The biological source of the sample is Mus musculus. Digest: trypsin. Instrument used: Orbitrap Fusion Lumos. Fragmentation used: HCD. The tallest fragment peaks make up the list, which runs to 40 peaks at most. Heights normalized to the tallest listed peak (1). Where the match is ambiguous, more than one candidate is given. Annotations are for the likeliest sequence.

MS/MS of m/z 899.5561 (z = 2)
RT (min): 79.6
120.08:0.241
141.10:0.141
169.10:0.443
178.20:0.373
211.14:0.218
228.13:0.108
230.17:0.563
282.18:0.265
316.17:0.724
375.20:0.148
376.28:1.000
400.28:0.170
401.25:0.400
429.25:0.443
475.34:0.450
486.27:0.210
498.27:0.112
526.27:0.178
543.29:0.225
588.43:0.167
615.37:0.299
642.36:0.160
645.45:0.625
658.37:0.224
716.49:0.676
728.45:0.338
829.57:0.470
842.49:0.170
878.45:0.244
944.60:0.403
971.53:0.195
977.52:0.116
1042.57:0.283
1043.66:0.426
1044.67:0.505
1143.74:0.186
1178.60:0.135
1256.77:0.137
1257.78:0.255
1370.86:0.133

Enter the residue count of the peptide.
Number of residues: 15.

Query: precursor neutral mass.
The neutral mass is 1797.098 Da, from (m/z − 1.00728) × 2.

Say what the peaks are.
y1+ at 376.28, y2+ at 475.34, y3+ at 588.43, y4+ at 645.45, y5+ at 716.49, y6+ at 829.57, y7+ at 944.60, y8+ at 1043.66, y10+ at 1256.77, b2+ at 211.14, b3+ at 282.18, b4+ at 429.25, a4+ at 401.25, int PA-CO at 141.10, int PA at 169.10, int LN at 228.13, int PAF at 316.17, int FLN at 375.20, int PAFLN at 543.29, int PAFLNV at 642.36, imm F at 120.08, tag ion at 230.17, y8+ iso1 at 1044.67

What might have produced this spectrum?
IPAFLNVVDIAGLVK[TMT6plex], 99%

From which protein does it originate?
Obg-like ATPase 1 (Ola1, Q9CZ30), residues 84 to 98.